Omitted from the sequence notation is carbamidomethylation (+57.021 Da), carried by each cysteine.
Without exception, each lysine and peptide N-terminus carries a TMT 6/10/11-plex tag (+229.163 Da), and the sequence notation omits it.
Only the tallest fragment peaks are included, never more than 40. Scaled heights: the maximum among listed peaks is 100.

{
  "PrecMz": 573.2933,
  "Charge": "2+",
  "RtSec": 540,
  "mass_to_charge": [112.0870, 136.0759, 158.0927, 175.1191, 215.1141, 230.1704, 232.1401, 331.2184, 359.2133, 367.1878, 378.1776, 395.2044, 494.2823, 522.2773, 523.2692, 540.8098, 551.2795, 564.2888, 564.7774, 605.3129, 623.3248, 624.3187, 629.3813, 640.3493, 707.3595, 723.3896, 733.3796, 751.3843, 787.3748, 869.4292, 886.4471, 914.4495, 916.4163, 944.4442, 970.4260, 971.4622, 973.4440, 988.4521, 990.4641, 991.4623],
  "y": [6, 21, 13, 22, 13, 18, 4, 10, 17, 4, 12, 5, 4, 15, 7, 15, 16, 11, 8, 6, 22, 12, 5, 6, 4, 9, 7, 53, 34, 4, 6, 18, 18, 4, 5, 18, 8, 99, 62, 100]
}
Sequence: EYTQYGR
Reliability: near certain
Other candidates: none
Modifications: only the fixed ones | Theoretical neutral mass: 1144.5716 Da | Explained intensity: 49% | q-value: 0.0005 | Protein's organism: Chlamydomonas reinhardtii | Neutral mass: 1144.572 Da | Order not shown by the fragments: none
Peak assignments: 751.3843 b(4), 787.3748 y(6), 175.1191 y(1), 623.3248 b(3), 136.0759 Imm-Y, 914.4495 b(5), 971.4622 b(6), 230.1704 tag ion, 359.2133 b(1), 522.2773 b(2), 215.1141 y(2)-NH3, 158.0927 y(1)-NH3, 378.1776 y(3)-NH3, 564.2888 parent-H2O(2+), 331.2184 a(1), 723.3896 a(4), 564.7774 parent-NH3(2+), 733.3796 b(4)-H2O, 886.4471 a(5), 112.0870 Imm-R-NH3, 605.3129 b(3)-H2O, 395.2044 y(3), 232.1401 y(2), 494.2823 a(2)

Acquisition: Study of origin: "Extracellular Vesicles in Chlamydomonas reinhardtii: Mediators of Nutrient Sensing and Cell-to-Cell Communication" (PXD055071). The sample material stems from Chlamydomonas reinhardtii. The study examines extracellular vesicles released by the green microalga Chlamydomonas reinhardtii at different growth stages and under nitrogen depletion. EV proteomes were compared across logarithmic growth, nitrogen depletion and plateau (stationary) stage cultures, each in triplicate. The peptides result from digestion with trypsin. Instrument: Orbitrap Fusion, HCD.